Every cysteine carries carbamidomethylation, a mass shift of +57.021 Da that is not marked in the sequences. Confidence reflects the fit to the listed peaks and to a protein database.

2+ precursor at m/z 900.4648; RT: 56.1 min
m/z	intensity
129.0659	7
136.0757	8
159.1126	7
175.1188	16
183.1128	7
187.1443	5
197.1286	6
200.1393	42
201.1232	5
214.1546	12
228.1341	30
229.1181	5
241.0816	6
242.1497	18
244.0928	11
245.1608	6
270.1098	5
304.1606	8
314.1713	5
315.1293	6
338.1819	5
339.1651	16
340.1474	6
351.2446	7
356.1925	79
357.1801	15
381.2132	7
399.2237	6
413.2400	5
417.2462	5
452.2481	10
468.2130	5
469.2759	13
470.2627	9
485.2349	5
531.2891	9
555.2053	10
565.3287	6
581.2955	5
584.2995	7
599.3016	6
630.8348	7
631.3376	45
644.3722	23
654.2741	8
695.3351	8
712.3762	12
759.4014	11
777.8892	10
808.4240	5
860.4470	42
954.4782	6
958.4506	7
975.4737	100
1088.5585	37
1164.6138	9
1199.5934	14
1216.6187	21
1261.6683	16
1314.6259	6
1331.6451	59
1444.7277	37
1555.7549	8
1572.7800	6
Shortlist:
1. NLQIDQIN[+0.9840]TDLNLER: 99%
Mods: deamidation on N8 | Monoisotopic mass: 1798.9061 Da | Matched intensity: 74% | Cleavages seen: 13 of 14 | Protein match: Myosin-9 (MYH9, P35579) | Location: 1756-1770 | Neutral mass: 1798.915 Da
Annotation: 175.1188 [y_1], 200.1393 [a_2], 201.1232 [int(ID-CO)], 214.1546 [int(LQ-CO)], 228.1341 [b_2], 229.1181 [int(ID)], 242.1497 [int(LQ)], 244.0928 [int(DQ)], 304.1606 [y_2], 338.1819 [b_3-H2O], 339.1651 [b_3-NH3], 356.1925 [b_3], 417.2462 [y_3], 452.2481 [b_4-NH3], 469.2759 [b_4], 470.2627 [int(LQID)], 485.2349 [int(QIDQ)], 531.2891 [y_4], 584.2995 [b_5], 644.3722 [y_5], 695.3351 [b_6-NH3], 759.4014 [y_6], 777.8892 [y_13-H2O 2+], 808.4240 [b_7-NH3], 860.4470 [y_7], 958.4506 [y_8-NH3], 975.4737 [y_8], 1088.5585 [y_9], 1199.5934 [y_10-NH3], 1216.6187 [y_10], 1314.6259 [y_11-NH3], 1331.6451 [y_11], 1444.7277 [y_12], 1555.7549 [y_13-NH3], 1572.7800 [y_13]

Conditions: Organism(s): Homo sapiens. Fragmentation = HCD.